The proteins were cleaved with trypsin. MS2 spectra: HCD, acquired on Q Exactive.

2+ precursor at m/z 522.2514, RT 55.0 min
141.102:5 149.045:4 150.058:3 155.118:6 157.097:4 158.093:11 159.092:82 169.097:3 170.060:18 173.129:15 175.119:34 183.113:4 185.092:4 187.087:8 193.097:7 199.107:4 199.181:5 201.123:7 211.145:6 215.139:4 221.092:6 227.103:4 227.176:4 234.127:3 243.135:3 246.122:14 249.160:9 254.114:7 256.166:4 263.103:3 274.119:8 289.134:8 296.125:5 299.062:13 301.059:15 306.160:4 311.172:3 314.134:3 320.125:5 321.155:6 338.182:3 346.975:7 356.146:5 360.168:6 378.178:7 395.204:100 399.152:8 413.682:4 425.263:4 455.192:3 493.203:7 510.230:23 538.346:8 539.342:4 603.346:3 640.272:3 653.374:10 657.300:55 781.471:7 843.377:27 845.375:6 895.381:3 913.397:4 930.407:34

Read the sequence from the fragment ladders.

A neutral mass of 1042.488 Da follows from the precursor at m/z 522.2514 with charge 2+.

From a start of water plus a proton (19.018), the y ions read from the C-terminal end:
y1 175.119: +156.101 = R
y2 338.182: +163.063 = Y
y3 395.204: +57.022 = G
y4 510.230: +115.026 = D
y5 657.300: +147.070 = F
y6 843.377: +186.077 = W
y7 930.407: +87.030 = S
The whole peptide (MH+) lies 113.09 above the last y ion, matching L/I

The matched sequence, LSWFDGYR, has a theoretical mass of 1042.487 Da. The mass differences alone cannot distinguish L from I.

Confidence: 0.99
Identified fragments: 158.093 (y1-17), 159.092 (imm W), 173.129 (a2), 175.119 (y1), 183.113 (b2-18), 193.097 (internal-GY-28), 201.123 (b2), 221.092 (internal-GY), 246.122 (internal-SW-28), 263.103 (internal-FD), 274.119 (internal-SW), 320.125 (internal-FDG), 321.155 (y2-17), 338.182 (y2), 378.178 (y3-17), 395.204 (y3), 413.682 (y6-17^2+), 493.203 (y4-17), 510.230 (y4), 640.272 (y5-17), 657.300 (y5), 843.377 (y6), 930.407 (y7)